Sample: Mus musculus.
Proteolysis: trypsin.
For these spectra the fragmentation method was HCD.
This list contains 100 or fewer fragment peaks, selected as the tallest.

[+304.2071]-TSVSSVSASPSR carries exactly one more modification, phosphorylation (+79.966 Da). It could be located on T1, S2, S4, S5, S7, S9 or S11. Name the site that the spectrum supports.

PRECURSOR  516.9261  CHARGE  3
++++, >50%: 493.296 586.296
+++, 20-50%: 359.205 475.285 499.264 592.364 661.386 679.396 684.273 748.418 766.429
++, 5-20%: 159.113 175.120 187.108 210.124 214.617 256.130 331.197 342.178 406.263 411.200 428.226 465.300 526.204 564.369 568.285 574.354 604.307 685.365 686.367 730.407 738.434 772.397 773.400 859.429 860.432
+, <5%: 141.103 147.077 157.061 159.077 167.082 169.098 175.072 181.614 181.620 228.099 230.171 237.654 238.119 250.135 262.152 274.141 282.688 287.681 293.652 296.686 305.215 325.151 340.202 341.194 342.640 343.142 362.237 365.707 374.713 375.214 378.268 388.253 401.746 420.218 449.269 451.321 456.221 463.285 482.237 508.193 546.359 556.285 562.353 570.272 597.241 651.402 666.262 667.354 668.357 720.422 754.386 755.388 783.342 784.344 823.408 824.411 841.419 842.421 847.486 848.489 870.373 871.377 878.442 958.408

The modified site is S9, giving [+304.2071]-TSVSSVSAS[+79.9663]PSR. What is seen for y4 at 526.204 and y5 at 597.241 fits S9 and does not fit S7. The signal assigned to y2 at 262.152 and y3 at 359.205 is compatible with S9 and not with S11. Supporting ion data: y4 at 526.204, y6 at 684.273 and b5 at 766.429. Fit: S9, not S5.

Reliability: secure, 99%
Fragment annotation:
  586.296 y6-H3PO4
  493.296 b2
  359.205 y3
  748.418 b5-H2O
  592.364 b3
  475.285 b2-H2O
  499.264 y5-H3PO4
  661.386 b4-H2O
  766.429 b5
  684.273 y6
  679.396 b4
  406.263 b1
  428.226 y4-H3PO4
  564.369 a3
  685.365 y7-H3PO4
  159.113 int SV-CO
  772.397 y8-H3PO4
  175.120 y1
  859.429 y9-H3PO4
  574.354 b3-H2O
  187.108 int SV
  465.300 a2
  214.617 y4-H3PO4++
  738.434 a5
  256.130 int SVS-H2O
  526.204 y4
  342.178 y3-NH3
  597.241 y5
  157.061 int SS-H2O
  305.215 intact tag
  175.072 int SS
  159.077 int SA
  341.194 y3-H2O
  262.152 y2
  783.342 y7
  147.077 int SS-CO
  250.135 y5-H3PO4++
  651.402 a4
  508.193 y4-H2O
  169.098 int SV-H2O
  666.262 y6-H2O
  274.141 int SVS
  293.652 y6-H3PO4++
  342.640 y6++
  870.373 y8
  378.268 a1
  847.486 b6-H2O